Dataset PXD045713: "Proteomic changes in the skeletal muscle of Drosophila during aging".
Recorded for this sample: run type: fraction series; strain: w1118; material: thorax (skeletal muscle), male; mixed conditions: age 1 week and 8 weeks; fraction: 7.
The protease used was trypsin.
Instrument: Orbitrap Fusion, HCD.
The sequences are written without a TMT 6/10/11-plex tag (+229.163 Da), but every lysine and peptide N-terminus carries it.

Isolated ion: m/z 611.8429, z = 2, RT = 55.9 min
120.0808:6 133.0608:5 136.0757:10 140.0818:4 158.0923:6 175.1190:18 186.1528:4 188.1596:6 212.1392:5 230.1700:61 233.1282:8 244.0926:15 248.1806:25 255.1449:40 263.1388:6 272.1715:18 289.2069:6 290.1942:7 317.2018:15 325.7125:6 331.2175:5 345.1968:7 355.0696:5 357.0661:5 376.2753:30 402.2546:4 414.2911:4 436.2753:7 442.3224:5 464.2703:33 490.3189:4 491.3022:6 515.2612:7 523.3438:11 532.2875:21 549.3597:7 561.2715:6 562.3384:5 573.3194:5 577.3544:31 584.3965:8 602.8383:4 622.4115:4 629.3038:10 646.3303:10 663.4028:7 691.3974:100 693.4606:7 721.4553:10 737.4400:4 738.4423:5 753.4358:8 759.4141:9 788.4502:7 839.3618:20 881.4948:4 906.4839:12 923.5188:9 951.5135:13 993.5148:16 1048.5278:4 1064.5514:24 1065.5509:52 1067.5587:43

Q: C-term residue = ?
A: Arginine, i.e. R.

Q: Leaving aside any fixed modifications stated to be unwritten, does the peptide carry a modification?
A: No modifications to list.

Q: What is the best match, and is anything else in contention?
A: SFINPYPR
Confidence: near certain

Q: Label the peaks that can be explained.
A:
| m/z | ion |
|---|---|
| 691.40 | b4 |
| 230.17 | intact tag |
| 255.14 | y2-NH3 |
| 464.27 | b2 |
| 577.35 | b3 |
| 532.29 | y4 |
| 272.17 | y2 |
| 175.12 | y1 |
| 317.20 | b1 |
| 951.51 | b6 |
| 906.48 | y7 |
| 629.30 | y5-NH3 |
| 136.08 | Y immonium |
| 646.33 | y5 |
| 759.41 | y6 |
| 923.52 | a6 |
| 436.28 | a2 |
| 663.40 | a4 |
| 515.26 | y4-NH3 |
| 549.36 | a3 |
| 788.45 | b5 |
| 289.21 | a1 |
| 158.09 | y1-NH3 |
| 120.08 | F immonium |
| 602.84 | precursor-H2O^2+ |

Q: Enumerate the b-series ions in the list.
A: b1, b2, b3, b4, b5 and b6.

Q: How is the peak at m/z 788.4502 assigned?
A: The peak at m/z 788.4502 is b5: the first 5 residues (SFINP), charge 1+.

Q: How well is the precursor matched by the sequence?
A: Using the theoretical m/z of 611.8427, one obtains an error of +0.3 ppm.